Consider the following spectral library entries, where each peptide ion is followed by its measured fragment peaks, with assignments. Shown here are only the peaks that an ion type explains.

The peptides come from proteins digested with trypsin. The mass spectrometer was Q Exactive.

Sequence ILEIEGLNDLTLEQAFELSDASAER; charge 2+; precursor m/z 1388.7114
197.130,6 [internal LT-H2O] 199.181,31 [a2] 215.139,15 [internal LT]
225.123,6 [internal LE-H2O] 227.176,53 [b2] 243.134,38 [internal LE]
300.156,15 [internal IEG] 356.218,89 [b3] 372.177,7 [internal EIE]
375.199,18 [y3] 413.239,17 [internal IEGL] 462.231,36 [y4]
469.301,18 [b4] 485.262,19 [internal LEIE] 533.268,90 [y5]
598.343,7 [b5] 627.368,7 [a6] 637.355,7 [b6-H2O]
648.295,30 [y6] 655.370,38 [b6] 735.328,78 [y7]
768.448,16 [b7] 848.411,80 [y8] 977.454,58 [y9]
997.507,21 [b9] 1110.589,6 [b10] 1124.517,71 [y10]
1193.638,12 [b11-H2O] 1195.562,69 [y11] 1305.626,7 [y12-H2O]
1306.606,16 [y12-NH3] 1323.622,90 [y12] 1434.660,14 [y13-H2O]
1435.664,17 [y13-H2O 13C] 1452.658,89 [y13] 1565.749,73 [y14]
1666.801,100 [y15] 1779.872,43 [y16] 1894.920,34 [y17]
2008.938,45 [y18] 2179.072,25 [y20] 2308.082,12 [y21]
Posterior probability: 99%

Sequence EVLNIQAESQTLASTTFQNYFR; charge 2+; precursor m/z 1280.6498
201.122,17 [a2] 228.135,35 [internal LN] 229.117,17 [b2]
439.220,24 [b4-NH3] 456.243,31 [b4] 551.314,63 [b5-H2O]
569.331,25 [b5] 874.438,35 [y6] 975.458,31 [y7]
1163.548,100 [y9] 1234.587,98 [y10] 1347.655,63 [y11]
1448.708,37 [y12] 1663.805,78 [y14] 1863.868,28 [y16]
Posterior probability: 99%